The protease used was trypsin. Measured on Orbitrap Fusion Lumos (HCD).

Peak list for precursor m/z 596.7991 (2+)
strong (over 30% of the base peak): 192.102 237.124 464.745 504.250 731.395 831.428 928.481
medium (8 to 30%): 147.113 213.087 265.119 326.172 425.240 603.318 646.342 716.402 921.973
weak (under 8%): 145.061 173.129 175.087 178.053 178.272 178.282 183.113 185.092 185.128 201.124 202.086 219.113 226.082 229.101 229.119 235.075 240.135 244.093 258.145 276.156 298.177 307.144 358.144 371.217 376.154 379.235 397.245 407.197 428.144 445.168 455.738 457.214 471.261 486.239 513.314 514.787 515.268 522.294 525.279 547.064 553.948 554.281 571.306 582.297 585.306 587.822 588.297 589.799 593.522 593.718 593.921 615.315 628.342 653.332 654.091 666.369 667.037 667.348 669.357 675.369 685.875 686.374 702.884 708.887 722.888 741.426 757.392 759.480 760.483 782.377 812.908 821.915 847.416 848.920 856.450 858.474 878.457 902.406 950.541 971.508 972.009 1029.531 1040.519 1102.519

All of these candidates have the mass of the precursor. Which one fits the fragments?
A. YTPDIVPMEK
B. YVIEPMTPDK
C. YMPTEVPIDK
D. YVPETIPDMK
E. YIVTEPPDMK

Candidate A.

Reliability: high, 99%
Peak annotations:
- 147.113: y1
- 185.092: int. PD-CO
- 201.124: int. DI-CO
- 213.087: int. PD
- 229.101: int. PM
- 229.119: int. DI
- 237.124: a2
- 258.145: y2-H2O
- 265.119: b2
- 276.156: y2
- 326.172: int. PDI
- 358.144: int. PME
- 407.197: y3
- 425.240: int. PDIV
- 455.738: y8-H2O++
- 457.214: int. VPME
- 464.745: y8++
- 486.239: y4-H2O
- 504.250: y4
- 515.268: y9++
- 522.294: int. PDIVP
- 585.306: y5-H2O
- 603.318: y5
- 653.332: int. PDIVPM
- 716.402: y6
- 831.428: y7
- 928.481: y8
- 1029.531: y9